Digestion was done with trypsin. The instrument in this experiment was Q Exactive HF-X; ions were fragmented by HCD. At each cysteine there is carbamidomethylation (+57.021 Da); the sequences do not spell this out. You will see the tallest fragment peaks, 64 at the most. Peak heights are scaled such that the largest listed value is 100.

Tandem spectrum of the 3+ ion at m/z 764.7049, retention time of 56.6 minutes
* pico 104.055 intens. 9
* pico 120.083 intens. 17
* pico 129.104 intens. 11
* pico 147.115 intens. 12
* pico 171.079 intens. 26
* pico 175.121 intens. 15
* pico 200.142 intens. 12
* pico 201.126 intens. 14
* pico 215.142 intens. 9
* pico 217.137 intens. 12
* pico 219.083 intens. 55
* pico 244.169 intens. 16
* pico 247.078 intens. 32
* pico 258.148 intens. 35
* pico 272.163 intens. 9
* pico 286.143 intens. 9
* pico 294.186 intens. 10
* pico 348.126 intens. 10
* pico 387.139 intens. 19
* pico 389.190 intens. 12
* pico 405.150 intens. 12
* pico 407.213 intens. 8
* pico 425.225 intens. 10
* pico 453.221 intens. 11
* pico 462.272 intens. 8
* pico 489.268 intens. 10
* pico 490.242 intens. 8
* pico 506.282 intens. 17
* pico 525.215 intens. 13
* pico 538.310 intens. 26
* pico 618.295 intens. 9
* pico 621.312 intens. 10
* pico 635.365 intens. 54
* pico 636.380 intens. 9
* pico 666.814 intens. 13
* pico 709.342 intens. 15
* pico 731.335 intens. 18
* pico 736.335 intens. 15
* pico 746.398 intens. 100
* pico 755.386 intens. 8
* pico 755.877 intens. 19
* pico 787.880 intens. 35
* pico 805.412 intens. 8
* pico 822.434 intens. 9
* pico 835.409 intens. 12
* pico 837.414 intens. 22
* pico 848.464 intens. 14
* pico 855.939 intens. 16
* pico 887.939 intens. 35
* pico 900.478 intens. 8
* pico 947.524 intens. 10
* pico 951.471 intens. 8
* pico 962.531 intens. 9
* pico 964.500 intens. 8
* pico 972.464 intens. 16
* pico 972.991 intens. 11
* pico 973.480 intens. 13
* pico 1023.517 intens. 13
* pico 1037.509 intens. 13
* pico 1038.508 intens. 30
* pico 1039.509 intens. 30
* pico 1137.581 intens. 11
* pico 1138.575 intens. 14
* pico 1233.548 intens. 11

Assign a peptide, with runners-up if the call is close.
DMTGLTVIEVNM[Oxidation]HVDDVMTR, 99%

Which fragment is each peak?
175.12 → y1
407.21 → y3
506.28 → y4
621.31 → y5
736.34 → y6
835.41 → y7
972.46 → y8
1233.55 → y10
666.81 → y11^2+
731.34 → y12^2+
787.88 → y13^2+
837.41 → y14^2+
887.94 → y15^2+
972.99 → y17^2+
1023.52 → y18^2+
247.08 → b2
348.13 → b3
405.15 → b4
755.88 → y13-64^2+
805.41 → y14-64^2+
855.94 → y15-64^2+
387.14 → b4-18
219.08 → a2
272.16 → int. TGL
104.06 → imm M

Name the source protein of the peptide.
Stress response regulator gls24 homolog (MX635_07815, A0AAW8RDU4, Carnobacterium divergens), residues 113 to 132; the same sequence is also encoded elsewhere (other genes: 1).